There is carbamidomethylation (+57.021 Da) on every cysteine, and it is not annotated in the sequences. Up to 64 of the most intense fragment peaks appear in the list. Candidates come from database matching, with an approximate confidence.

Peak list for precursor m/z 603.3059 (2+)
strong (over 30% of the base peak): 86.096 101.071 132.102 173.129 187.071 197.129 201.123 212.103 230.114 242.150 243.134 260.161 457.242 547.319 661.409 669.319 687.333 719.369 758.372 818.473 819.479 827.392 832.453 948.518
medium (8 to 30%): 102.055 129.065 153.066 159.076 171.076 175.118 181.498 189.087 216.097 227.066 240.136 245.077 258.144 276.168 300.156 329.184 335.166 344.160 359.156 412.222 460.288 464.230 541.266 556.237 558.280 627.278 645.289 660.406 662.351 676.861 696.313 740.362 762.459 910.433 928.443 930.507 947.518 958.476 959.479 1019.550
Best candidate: LSGAQTEASTQI
Chance of being right: 99%
Calculated mass: 1204.5935 Da
Matched intensity: 42%
Bonds covered: 9 of 11
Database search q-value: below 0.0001
From protein: ATPase, AAA family protein (TGME49_234420, A0A125YNK2)
Position in protein: 577-588
Organism: Toxoplasma gondii
Measured neutral mass: 1204.597 Da
Stretches of unproven order: L1-S2, S9-T10
Identified fragments:
Imm-L/I: 86.10
Imm-Q: 101.07
Imm-E: 102.06
y1: 132.10
a2: 173.13
b2: 201.12
SGA internal: 216.10
b3-H2O: 240.14
y2-H2O: 242.15
y2-NH3: 243.13
b3: 258.14
y2: 260.16
b4: 329.18
SGAQ internal: 344.16
QTE internal: 359.16
b5: 457.24
b6-NH3: 541.27
b6: 558.28
b7-H2O: 669.32
b7: 687.33
b8-H2O: 740.36
b8: 758.37
b9-H2O: 827.39
b10-H2O: 928.44

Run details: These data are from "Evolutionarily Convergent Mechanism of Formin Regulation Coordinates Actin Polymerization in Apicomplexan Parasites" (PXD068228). Biological source: Toxoplasma gondii ME49. Sample details: strain: ME49; extract: in-gel tryptic digest. Enzymatic digestion was performed using trypsin. MS instrument: Orbitrap Eclipse.